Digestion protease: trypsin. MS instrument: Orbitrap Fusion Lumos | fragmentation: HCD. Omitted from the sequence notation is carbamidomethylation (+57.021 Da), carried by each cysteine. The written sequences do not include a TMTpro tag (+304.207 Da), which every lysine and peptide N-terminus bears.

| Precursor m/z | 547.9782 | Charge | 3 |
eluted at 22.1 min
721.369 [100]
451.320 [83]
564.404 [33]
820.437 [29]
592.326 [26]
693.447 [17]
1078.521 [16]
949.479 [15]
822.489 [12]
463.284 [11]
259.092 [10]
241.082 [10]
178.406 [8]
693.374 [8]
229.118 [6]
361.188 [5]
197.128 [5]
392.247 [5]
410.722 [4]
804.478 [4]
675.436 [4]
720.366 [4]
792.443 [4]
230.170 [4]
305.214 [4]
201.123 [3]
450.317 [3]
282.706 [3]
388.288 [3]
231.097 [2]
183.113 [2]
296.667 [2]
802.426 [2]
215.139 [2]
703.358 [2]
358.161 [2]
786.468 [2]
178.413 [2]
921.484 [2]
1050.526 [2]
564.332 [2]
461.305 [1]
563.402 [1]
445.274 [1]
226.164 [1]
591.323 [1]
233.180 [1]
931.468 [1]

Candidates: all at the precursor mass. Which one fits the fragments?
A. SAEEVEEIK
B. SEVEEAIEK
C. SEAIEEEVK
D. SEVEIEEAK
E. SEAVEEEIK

Option: A; peptide: SAEEVEEIK.

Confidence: very high, 99%
Assigned peaks:
int(EV-CO)	201.123
y1++	226.164
int(EV)	229.118
int(EE-CO)	231.097
int(EE-H2O)	241.082
int(EE)	259.092
y2++	282.706
cleaved tag	305.214
int(EEV)	358.161
b1	392.247
b2-H2O	445.274
y1	451.320
b2	463.284
a3	564.332
y2	564.404
b3	592.326
y3-H2O	675.436
a4	693.374
y3	693.447
b4-H2O	703.358
b4	721.369
a5	792.443
b5-H2O	802.426
y4-H2O	804.478
b5	820.437
y4	822.489
a6	921.484
b6-H2O	931.468
b6	949.479
a7	1050.526
b7	1078.521